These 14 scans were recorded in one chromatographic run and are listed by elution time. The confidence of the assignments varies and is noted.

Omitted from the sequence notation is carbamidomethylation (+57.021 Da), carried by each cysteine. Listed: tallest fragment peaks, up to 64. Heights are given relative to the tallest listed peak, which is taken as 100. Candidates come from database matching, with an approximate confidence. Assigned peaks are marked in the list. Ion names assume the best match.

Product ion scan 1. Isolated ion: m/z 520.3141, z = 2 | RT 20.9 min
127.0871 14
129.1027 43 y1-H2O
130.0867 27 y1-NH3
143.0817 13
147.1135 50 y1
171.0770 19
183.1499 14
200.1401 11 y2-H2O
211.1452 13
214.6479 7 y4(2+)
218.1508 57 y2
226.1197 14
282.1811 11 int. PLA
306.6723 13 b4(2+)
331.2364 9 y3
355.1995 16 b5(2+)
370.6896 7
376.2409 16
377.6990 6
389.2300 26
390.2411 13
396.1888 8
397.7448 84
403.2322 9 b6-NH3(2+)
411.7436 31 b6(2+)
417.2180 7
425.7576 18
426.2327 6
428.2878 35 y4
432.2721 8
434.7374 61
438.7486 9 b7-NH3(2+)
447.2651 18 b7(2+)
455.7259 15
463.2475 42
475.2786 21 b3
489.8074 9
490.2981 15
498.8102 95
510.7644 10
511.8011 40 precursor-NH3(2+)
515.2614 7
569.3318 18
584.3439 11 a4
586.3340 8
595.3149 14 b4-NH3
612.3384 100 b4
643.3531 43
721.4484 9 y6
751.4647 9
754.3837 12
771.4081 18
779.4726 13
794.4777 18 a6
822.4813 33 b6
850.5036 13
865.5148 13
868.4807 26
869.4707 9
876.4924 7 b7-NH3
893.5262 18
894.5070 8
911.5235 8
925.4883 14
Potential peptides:
1) K[Carbamyl]FRHPLAK, probability 0.85
2) another sequence or form, probability 0.15
Theoretical neutral mass: 1038.6087 Da; Organism: Pogona vitticeps; Measured neutral mass: 1038.614 Da

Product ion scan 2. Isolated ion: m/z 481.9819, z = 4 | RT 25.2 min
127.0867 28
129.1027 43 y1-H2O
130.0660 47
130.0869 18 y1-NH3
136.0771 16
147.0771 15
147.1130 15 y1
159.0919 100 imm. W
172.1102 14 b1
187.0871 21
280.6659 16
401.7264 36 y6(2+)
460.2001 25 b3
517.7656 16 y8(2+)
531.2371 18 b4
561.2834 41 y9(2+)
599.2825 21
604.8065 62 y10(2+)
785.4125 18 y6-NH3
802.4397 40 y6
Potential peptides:
1) [Carbamyl]-KCQAWSSMTPHRHQK, probability 0.65
2) K[Carbamyl]CQAWSSMTPHRHQK, probability 0.25
The site of the modification is ambiguous.
Organism: Pogona vitticeps; Measured neutral mass: 1923.898 Da

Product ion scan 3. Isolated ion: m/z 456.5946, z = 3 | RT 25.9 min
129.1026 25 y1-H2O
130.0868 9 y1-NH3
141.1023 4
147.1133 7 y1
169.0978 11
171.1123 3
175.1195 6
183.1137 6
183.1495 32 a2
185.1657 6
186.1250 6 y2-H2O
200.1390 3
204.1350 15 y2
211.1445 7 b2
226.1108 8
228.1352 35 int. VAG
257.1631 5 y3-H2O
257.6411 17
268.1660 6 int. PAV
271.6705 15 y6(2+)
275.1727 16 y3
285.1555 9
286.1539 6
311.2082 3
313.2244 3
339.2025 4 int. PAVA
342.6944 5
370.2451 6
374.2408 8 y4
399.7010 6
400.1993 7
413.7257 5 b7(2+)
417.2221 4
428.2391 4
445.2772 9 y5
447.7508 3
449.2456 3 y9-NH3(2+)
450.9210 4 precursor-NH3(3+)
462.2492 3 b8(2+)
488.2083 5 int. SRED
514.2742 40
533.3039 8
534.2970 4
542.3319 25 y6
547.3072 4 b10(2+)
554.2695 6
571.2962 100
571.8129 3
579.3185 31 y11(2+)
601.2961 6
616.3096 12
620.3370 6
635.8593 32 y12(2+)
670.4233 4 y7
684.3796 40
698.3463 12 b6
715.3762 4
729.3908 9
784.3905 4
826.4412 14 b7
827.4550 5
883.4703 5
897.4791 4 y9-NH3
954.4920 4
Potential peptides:
1) PISREDKPAVAGK, probability 0.99
Theoretical neutral mass: 1366.7569 Da; Organism: Pogona vitticeps; Measured neutral mass: 1366.762 Da

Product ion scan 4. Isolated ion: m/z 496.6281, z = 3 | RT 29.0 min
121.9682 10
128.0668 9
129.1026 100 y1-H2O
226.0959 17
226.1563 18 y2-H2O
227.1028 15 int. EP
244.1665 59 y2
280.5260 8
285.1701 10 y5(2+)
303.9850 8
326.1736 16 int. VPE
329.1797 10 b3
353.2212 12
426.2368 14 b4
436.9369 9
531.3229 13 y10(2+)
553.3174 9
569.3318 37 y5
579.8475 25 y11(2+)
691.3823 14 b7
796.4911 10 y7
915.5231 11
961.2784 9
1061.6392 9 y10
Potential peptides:
1) KAEPPPAKVPEVPK via the M+1 peak, probability 0.85
2) another sequence or form, probability 0.15
Theoretical neutral mass: 1485.8555 Da; Organism: Pogona vitticeps; Measured neutral mass: 1486.862 Da (M+1 peak)

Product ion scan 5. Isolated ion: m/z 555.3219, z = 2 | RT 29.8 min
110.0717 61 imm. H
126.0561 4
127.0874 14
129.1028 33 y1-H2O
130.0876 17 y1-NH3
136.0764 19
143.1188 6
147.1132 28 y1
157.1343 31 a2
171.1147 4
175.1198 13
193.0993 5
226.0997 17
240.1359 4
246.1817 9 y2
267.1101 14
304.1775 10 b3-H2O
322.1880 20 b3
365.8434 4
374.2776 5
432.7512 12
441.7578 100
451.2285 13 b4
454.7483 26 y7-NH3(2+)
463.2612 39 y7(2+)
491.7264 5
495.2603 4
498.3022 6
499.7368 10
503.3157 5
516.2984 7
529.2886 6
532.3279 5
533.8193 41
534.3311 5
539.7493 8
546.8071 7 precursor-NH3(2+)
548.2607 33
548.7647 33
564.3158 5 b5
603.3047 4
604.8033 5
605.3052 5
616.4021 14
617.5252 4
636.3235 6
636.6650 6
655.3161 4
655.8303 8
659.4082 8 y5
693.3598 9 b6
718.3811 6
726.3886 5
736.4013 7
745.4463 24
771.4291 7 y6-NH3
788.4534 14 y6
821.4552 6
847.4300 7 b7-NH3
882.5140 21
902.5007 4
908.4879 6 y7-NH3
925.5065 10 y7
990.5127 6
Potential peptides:
1) AIHELEK[Carbamyl]VK, probability 0.85
2) another sequence or form, probability 0.15
Theoretical neutral mass: 1108.6241 Da; Measured neutral mass: 1108.629 Da

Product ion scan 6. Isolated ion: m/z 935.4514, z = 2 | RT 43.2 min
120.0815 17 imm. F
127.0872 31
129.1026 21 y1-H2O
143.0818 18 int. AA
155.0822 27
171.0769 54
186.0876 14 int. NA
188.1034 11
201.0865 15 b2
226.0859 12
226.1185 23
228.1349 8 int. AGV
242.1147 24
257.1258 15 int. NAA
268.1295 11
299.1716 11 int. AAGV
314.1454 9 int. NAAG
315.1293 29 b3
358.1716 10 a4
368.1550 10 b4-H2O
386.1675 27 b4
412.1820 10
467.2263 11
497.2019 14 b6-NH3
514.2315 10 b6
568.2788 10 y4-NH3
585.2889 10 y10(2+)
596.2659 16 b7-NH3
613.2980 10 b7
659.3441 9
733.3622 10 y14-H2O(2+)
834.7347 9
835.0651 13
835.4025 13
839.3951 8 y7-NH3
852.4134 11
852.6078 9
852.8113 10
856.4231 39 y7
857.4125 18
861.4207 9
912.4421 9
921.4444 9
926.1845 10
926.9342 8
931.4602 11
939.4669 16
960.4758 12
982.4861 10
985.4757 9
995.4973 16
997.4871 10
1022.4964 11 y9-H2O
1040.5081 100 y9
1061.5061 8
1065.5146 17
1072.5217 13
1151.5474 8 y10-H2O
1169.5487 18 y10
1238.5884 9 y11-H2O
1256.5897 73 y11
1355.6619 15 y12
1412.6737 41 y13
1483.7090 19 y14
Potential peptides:
1) AENAAGVSEPSPSSQFYK via the M+1 peak, probability 0.90
Theoretical neutral mass: 1867.8588 Da; Organism: Pogona vitticeps; Measured neutral mass: 1868.888 Da (M+1 peak)

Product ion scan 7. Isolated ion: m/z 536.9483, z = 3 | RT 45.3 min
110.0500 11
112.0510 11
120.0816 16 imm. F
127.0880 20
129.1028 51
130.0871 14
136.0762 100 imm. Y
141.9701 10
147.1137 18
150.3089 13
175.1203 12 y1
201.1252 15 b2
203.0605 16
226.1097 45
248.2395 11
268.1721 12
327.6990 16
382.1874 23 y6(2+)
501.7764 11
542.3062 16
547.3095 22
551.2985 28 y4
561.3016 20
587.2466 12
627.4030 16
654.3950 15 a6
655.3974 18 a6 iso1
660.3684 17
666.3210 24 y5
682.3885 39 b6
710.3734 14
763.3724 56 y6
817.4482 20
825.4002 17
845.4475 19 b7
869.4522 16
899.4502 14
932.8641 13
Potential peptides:
1) VTRDPIYPDTQFR via the M+1 peak, probability 0.99
Theoretical neutral mass: 1606.8104 Da; Organism: Pogona vitticeps; Measured neutral mass: 1607.823 Da (M+1 peak)

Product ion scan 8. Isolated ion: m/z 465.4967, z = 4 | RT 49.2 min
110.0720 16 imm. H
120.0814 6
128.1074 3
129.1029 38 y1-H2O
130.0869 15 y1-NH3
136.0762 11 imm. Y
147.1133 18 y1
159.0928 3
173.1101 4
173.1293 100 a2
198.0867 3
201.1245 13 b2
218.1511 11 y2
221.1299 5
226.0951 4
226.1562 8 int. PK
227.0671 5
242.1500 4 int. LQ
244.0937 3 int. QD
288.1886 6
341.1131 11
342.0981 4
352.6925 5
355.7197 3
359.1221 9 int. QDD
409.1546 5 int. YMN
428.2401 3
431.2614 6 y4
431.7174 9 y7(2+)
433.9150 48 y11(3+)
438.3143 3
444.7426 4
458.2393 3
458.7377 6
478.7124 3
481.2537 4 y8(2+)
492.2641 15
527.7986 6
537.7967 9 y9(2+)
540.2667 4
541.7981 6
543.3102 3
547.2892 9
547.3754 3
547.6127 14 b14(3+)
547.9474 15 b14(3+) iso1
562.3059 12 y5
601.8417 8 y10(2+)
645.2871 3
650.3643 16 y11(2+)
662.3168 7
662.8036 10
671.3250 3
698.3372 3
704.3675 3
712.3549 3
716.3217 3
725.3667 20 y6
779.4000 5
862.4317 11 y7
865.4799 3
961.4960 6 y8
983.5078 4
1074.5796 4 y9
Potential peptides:
1) SLQDDPKLVHYMNVAK via the M+1 peak, probability 0.99
Theoretical neutral mass: 1856.9455 Da; Measured neutral mass: 1857.958 Da (M+1 peak)

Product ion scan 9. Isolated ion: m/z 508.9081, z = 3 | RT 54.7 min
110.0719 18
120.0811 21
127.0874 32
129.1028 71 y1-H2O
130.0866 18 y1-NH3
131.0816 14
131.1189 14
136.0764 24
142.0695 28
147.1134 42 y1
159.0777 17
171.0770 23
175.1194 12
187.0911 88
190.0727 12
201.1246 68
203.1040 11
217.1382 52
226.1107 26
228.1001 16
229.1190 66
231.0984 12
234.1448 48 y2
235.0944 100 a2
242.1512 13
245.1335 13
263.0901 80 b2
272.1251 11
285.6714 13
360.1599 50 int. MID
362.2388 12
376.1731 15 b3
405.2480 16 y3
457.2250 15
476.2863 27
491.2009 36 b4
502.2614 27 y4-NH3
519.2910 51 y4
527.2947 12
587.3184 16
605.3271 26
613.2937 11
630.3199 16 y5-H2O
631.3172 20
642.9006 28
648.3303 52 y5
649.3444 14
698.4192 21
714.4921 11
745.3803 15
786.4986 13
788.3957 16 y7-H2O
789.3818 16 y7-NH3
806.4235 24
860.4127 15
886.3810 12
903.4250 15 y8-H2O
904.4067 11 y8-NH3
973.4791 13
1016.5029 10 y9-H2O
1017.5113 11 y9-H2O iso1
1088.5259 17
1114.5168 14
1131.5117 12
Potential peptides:
1) MMIDLDGTENK[Carbamyl]SK, probability 0.90
Theoretical neutral mass: 1523.6960 Da; Organism: Pogona vitticeps; Measured neutral mass: 1523.702 Da

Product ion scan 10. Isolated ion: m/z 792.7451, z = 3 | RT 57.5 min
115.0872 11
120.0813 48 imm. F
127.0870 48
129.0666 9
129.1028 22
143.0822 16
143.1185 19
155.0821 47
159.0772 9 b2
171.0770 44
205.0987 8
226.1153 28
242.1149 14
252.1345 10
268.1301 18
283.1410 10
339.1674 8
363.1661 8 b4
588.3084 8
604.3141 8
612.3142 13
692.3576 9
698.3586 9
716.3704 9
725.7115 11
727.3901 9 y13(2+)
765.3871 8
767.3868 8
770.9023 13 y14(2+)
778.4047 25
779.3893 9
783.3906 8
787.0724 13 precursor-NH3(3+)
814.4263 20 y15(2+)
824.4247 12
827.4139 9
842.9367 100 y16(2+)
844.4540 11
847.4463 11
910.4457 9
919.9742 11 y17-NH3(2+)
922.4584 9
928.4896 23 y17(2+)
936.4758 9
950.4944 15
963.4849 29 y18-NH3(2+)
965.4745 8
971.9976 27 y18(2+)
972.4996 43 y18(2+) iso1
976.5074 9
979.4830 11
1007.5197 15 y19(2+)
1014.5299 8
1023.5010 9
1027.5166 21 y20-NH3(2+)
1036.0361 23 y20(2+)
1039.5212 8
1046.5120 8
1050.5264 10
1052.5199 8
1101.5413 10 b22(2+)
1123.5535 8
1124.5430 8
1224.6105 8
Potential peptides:
1) ASFGASK[Carbamyl]GSSASSISSRVYQVTR, probability 0.40
2) another sequence or form, probability 0.60
Measured neutral mass: 2375.213 Da

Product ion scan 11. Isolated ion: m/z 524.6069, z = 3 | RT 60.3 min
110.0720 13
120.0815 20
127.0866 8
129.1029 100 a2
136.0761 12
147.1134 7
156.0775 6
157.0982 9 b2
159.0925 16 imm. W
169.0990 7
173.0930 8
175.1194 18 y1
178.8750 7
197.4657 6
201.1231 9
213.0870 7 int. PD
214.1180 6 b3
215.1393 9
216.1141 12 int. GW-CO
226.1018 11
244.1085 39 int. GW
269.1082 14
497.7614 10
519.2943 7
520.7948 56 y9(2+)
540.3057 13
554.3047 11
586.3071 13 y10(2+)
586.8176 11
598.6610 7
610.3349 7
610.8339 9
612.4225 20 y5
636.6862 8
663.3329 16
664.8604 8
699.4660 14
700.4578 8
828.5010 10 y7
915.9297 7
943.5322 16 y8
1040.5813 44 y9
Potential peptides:
1) GVGWMPDESPIVKR via the M+1 peak, probability 0.99
Theoretical neutral mass: 1569.7973 Da; Organism: Pogona vitticeps; Measured neutral mass: 1570.799 Da (M+1 peak)

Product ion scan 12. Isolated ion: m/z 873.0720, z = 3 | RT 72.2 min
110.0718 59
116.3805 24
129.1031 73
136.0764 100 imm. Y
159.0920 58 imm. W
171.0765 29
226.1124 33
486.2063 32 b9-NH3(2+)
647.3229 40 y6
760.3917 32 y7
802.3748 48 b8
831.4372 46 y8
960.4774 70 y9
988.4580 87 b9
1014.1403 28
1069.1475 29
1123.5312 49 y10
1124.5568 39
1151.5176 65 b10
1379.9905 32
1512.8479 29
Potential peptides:
1) SSRAEAEAWYQSQYEALQN[Deamidated]TAGR, probability 0.55
2) SSRAEAEAWYQSQYEALQ[Deamidated]NTAGR, probability 0.30
3) another sequence or form, probability 0.15
The site of the modification is ambiguous.
Organism: Pogona vitticeps; Measured neutral mass: 2616.194 Da

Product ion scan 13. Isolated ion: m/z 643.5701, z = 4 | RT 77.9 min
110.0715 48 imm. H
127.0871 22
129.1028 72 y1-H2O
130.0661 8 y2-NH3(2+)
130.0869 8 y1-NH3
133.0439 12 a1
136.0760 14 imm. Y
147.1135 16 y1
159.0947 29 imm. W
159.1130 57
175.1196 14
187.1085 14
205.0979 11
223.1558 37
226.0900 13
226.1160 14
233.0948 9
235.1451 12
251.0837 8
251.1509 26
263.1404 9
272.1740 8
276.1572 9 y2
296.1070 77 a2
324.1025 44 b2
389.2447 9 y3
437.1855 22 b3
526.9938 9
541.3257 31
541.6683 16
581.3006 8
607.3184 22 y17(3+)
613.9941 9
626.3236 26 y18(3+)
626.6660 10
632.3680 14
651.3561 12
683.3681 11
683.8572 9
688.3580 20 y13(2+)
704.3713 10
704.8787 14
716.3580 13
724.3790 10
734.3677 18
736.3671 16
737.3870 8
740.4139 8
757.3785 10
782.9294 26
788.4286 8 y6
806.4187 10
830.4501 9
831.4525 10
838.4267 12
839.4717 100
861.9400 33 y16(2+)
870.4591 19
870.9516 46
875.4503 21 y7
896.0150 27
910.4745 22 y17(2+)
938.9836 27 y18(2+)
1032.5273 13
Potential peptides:
1) CYLAWGPPLHDGGASISHYVIEK via the M+1 peak, probability 0.99
Theoretical neutral mass: 2569.2424 Da; Organism: Pogona vitticeps; Measured neutral mass: 2570.251 Da (M+1 peak)

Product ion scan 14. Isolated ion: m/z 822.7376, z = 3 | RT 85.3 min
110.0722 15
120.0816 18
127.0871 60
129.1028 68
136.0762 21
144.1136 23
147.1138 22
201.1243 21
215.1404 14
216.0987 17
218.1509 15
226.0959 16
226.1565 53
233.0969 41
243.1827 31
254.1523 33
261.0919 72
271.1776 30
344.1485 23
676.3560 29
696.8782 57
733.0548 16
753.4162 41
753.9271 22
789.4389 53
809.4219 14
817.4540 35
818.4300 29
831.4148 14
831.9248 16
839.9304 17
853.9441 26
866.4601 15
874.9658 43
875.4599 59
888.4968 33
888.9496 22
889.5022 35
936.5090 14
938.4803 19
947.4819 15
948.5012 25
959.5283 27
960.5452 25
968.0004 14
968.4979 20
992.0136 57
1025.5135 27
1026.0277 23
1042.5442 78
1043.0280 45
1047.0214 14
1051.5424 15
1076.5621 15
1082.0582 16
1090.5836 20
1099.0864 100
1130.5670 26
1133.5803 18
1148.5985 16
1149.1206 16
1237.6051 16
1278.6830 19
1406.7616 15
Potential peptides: unidentified
Measured neutral mass: 2465.191 Da

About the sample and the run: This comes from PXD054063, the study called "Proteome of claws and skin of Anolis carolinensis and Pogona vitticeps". The study's record names Anolis carolinensis and Pogona vitticeps. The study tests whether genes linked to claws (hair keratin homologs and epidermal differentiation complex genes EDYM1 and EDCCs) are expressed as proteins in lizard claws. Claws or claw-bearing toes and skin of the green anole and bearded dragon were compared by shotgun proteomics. Sample details: material: back skin. Digestion of the proteins employed trypsin. Note that the data were acquired on Orbitrap Exploris 480 with HCD fragmentation.